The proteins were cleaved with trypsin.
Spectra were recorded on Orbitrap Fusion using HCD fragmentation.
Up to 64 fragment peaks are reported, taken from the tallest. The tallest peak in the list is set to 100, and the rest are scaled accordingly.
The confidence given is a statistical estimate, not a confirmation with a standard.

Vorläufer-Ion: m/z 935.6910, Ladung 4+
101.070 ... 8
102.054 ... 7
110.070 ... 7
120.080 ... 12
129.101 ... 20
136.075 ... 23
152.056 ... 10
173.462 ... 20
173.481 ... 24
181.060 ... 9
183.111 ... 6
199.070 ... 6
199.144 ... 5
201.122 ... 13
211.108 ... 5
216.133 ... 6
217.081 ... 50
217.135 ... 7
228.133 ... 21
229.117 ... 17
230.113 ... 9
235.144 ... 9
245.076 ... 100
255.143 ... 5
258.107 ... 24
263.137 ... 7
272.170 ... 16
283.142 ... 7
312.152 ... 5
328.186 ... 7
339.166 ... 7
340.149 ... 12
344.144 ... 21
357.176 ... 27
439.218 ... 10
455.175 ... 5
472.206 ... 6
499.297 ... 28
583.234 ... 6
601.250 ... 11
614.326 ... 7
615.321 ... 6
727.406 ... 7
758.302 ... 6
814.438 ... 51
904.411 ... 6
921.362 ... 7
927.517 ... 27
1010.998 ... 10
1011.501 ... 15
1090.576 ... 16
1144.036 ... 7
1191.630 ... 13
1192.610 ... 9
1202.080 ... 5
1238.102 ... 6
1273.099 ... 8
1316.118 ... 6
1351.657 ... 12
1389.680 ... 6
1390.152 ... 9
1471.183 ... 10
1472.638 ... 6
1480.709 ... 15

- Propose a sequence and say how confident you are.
  DEVQEVVYFSAADHEPESKVEC[Carbamidomethyl]TYISIDQVPR - 0.99

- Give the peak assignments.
    101.070 imm. Q
  102.054 imm. E
  110.070 imm. H
  120.080 imm. F
  136.075 imm. Y
  183.111 internal-IS-H2O
  199.144 internal-VV
  201.122 internal-IS
  211.108 internal-EV-H2O
  216.133 internal-SK
  217.081 a2
  228.133 internal-VQ
  229.117 internal-EV
  230.113 internal-SAA
  235.144 internal-VY-CO
  245.076 b2
  255.143 y2-NH3
  258.107 internal-QE
  263.137 internal-VY
  272.170 y2
  328.186 internal-EVV
  339.166 internal-EVQ-H2O
  344.144 b3
  357.176 internal-EVQ
  455.175 b4-NH3
  472.206 b4
  499.297 y4
  583.234 b5-H2O
  601.250 b5
  614.326 y5
  727.406 y6
  814.438 y7
  927.517 y8
  1010.998 y17++
  1011.501 y17++ M+1
  1090.576 y9
  1144.036 y19++
  1191.630 y10
  1316.118 y23++
  1351.657 y11
  1471.183 y25++
  1480.709 y12

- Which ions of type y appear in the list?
  y2, y4, y5, y6, y7, y8, y9, y10, y11, y12, y17, y19, y23 and y25.

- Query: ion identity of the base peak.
  m/z 245.076 corresponds to b2, i.e. the first 2 residues (DE), charge 1+.

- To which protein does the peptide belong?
  Secernin-1 (SCRN1, Q12765), residues 33 to 64.